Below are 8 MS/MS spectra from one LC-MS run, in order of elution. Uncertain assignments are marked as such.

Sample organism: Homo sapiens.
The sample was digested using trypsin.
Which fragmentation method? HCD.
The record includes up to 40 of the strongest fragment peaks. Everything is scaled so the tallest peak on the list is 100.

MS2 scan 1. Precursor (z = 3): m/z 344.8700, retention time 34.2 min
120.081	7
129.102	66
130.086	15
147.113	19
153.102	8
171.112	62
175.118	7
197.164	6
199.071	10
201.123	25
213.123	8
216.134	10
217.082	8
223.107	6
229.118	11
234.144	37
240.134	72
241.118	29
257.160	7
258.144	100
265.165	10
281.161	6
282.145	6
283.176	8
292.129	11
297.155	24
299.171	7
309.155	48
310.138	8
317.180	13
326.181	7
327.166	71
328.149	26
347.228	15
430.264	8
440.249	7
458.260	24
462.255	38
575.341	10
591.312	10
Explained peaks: y1 +K (147.113), y2 +S (234.144), y3 +L (347.228), y4 +D (462.255), y5 +L (575.341), b2 +KE (258.144), b4 +SI (458.260), y1-H2O (129.102), y1-NH3 (130.086), y2-H2O (216.134), b2-H2O (240.134), b2-NH3 (241.118), b3-H2O (327.166), b3-NH3 (328.149), b4-H2O (440.249), a3 (317.180), a4 (430.264), ES-H2O internal (199.071), SI internal (201.123), ES internal (217.082), LD internal (229.118)
Match: KESILDLSK - 0.99
From protein: U6 snRNA-associated Sm-like protein LSm7 (LSM7, Q9UK45)
Protein positions: 9-17
Species: Homo sapiens
Precursor neutral mass: 1031.588 Da

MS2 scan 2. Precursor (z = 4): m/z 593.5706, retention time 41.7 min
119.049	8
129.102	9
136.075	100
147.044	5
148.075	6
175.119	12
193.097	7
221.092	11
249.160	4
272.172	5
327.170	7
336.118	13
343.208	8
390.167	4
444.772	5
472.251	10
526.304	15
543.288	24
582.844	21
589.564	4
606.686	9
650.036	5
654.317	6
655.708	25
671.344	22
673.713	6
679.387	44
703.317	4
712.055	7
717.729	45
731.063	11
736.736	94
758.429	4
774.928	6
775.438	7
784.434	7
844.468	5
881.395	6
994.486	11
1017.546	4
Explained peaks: y1 +R (175.119), y7 2+ (444.772), y8 2+ +Y (526.304), y9 2+ +L (582.844), y13 2+ (774.928), y15 3+ +IR (606.686), y16 3+ +F (655.708), y17 3+ +A (679.387), y18 3+ +D (717.729), y19 3+ +G (736.736), b2 +YG (221.092), b3 +D (336.118), y6-NH3 (758.429), y14-NH3 2+ (844.468), a2 (193.097), immonium Y (136.075)
Match: YGDAFIRGNNVLYISTQKRR - 0.99
From protein: U6 snRNA-associated Sm-like protein LSm6 (LSM6, P62312)
Protein positions: 60-79
Species: Homo sapiens
Precursor neutral mass: 2370.253 Da

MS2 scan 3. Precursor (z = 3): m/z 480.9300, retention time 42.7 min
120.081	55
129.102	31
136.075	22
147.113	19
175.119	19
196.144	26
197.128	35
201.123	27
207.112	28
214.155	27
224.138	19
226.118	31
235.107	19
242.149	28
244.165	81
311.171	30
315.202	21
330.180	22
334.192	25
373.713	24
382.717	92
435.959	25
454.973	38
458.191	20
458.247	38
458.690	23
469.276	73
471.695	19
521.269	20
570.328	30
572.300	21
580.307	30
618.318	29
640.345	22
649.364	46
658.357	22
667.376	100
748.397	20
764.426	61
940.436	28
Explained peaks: y1 +K (147.113), y2 +P (244.165), y4 +PQ (469.276), y5 +T (570.328), y6 +P (667.376), y6 2+ (334.192), y7 +P (764.426), y7 2+ (382.717), b2 +QL (242.149), y1-H2O (129.102), y6-H2O (649.364), y7-H2O 2+ (373.713), b2-H2O (224.138), b3-H2O (311.171), b6-H2O (658.357), a2 (214.155), LS internal (201.123), SF-CO internal (207.112), PQ internal (226.118), SF internal (235.107), PPTPQ internal (521.269), immonium F (120.081)
Match: QLSFISPPTPQPK as its M+1 isotope - 0.90
From protein: U4/U6 small nuclear ribonucleoprotein Prp3 (PRPF3, O43395)
Protein positions: 159-171
Species: Homo sapiens
Precursor neutral mass: 1439.768 Da (M+1 peak)

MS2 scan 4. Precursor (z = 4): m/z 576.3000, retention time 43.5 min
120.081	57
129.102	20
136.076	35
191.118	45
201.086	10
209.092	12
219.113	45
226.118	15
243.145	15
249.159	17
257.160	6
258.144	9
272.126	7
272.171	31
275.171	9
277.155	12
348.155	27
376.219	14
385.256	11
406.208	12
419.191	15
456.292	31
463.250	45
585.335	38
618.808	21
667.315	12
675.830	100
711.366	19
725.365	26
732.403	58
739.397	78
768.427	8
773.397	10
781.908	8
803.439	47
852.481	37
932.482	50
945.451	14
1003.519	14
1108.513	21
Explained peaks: y2 +QK (275.171), y3 +T (376.219), y4 +S (463.250), y6 +YI (739.397), y7 +L (852.481), b2 +NK (243.145), b3 +Y (406.208), b11 2+ (618.808), b12 2+ +N (675.830), b13 2+ +V (725.365), b14 2+ +L (781.908), y1-H2O (129.102), y2-H2O (257.160), y2-NH3 (258.144), b2-NH3 (226.118), b12-NH3 2+ (667.315), b14-NH3 2+ (773.397), AF-CO internal (191.118), AF internal (219.113), LY-CO internal (249.159), LY internal (277.155), immonium F (120.081), immonium Y (136.076)
Match: NKYGDAFIRGNNVLYISTQK as its M+1 isotope - 0.90
From protein: U6 snRNA-associated Sm-like protein LSm6 (LSM6, P62312)
Protein positions: 58-77
Species: Homo sapiens
Precursor neutral mass: 2301.171 Da (M+1 peak)

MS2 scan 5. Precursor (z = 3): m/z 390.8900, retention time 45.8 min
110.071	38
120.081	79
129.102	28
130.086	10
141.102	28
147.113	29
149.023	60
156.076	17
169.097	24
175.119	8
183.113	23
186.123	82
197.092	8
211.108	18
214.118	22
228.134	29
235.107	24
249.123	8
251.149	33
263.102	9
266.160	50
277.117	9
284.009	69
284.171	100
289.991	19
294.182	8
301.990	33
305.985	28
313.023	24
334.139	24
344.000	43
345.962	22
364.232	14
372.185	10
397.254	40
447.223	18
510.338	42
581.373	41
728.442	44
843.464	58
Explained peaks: y1 +K (147.113), y2 +H (284.171), y3 +I (397.254), y4 +L (510.338), y5 +A (581.373), y6 +F (728.442), y7 +D (843.464), b2 +LN (228.134), y1-H2O (129.102), y1-NH3 (130.086), y2-H2O (266.160), b2-NH3 (211.108), NV-CO internal (186.123), NV internal (214.118), DF-CO internal (235.107), IH internal (251.149), DF internal (263.102), DFA internal (334.139), LIH internal (364.232), DFAL internal (447.223), immonium H (110.071), immonium F (120.081)
Match: LNVDFALIHK as its M+1 isotope - 0.80; or LN[Deamidated]VDFALIHK - 0.10
Precursor neutral mass: 1169.648 Da (M+1 peak)

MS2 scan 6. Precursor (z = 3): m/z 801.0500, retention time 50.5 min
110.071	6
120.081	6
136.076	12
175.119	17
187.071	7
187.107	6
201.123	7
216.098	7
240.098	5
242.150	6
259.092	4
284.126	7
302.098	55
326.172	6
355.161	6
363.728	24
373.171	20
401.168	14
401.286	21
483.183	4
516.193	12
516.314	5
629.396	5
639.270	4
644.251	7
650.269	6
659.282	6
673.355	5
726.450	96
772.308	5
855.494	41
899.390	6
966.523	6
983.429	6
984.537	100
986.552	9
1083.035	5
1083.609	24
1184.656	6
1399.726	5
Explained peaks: y1 +R (175.119), y3 +LI (401.286), y4 +D (516.314), y5 +L (629.396), y6 +P (726.450), y6 2+ (363.728), y7 +E (855.494), y8 +E (984.537), y9 +V (1083.609), y10 +T (1184.656), y12 +TN (1399.726), b2 +AD (187.071), b3 +D (302.098), b4 +V (401.168), b5 +D (516.193), b6 +Q (644.251), b7 +Q (772.308), y8-H2O (966.523), a4 (373.171), TV internal (201.123), TN internal (216.098), EE internal (259.092), PLD internal (326.172)
Match: ADDVDQQQ[Deamidated]TTNTVEEPLDLIR - 0.45; or ADDVDQQQTTN[Deamidated]TVEEPLDLIR - 0.40; or ADDVDQQQTTNTVEEPLDLIR as its M+1 isotope - 0.10
From protein: U6 snRNA-associated Sm-like protein LSm3 (LSM3, P62310)
Protein positions: 2-22
Species: Homo sapiens
Precursor neutral mass: 2400.128 Da

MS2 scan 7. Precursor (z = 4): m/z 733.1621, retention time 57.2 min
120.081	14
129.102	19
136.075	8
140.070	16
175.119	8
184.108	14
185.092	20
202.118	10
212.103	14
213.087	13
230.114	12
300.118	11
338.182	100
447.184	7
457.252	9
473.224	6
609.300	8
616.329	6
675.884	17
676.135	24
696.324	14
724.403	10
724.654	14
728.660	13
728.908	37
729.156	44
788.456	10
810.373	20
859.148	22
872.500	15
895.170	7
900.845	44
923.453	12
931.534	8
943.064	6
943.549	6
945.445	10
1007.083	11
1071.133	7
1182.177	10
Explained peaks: y1 +R (175.119), y2 +Y (338.182), y5 +GVD (609.300), y7 +NS (810.373), y8 +L (923.453), y17 2+ (943.064), y18 2+ +Q (1007.083), y19 2+ +K (1071.133), y24 3+ (900.845), y24 4+ (675.884), b2 +QT (230.114), b2-H2O (212.103), b2-NH3 (213.087), b17-NH3 2+ (931.534), a2 (202.118), precursor-H2O 4+ (728.660), precursor-NH3 4+ (728.908), PS internal (185.092), PSD internal (300.118), immonium F (120.081), immonium Y (136.075), y24 4+ isotope (676.135), precursor-NH3 4+ isotope (729.156)
Match: QTPSDFLKQIIGRPVVVKLNSGVDYR - 0.90
From protein: U6 snRNA-associated Sm-like protein LSm6 (LSM6, P62312)
Protein positions: 6-31
Species: Homo sapiens
Precursor neutral mass: 2928.619 Da

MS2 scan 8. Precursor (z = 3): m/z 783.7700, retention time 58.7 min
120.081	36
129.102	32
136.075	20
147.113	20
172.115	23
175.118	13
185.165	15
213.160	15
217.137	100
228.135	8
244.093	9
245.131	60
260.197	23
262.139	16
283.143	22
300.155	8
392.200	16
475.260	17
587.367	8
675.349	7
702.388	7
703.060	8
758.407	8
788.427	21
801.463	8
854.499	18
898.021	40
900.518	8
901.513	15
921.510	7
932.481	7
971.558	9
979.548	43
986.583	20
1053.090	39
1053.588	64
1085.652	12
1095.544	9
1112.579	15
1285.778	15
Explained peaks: y1 +K (147.113), y2 +L (260.197), y5 +VVE (587.367), y7 +DV (801.463), y9 +GK (986.583), y10 +V (1085.652), y12 +SL (1285.778), y15 2+ +FFK (854.499), y16 2+ +S (898.021), y17 2+ +Y (979.548), y18 2+ +F (1053.090), y18 3+ (702.388), b2 +ML (245.131), b3 +F (392.200), y1-H2O (129.102), a2 (217.137), LV-CO internal (185.165), LV internal (213.160), immonium F (120.081), immonium Y (136.075), y18 2+ isotope (1053.588)
Match: MLFYSFFKSLVGKDVVVELK - 0.99
From protein: U6 snRNA-associated Sm-like protein LSm2 (LSM2, Q9Y333)
Protein positions: 1-20
Species: Homo sapiens
Precursor neutral mass: 2348.288 Da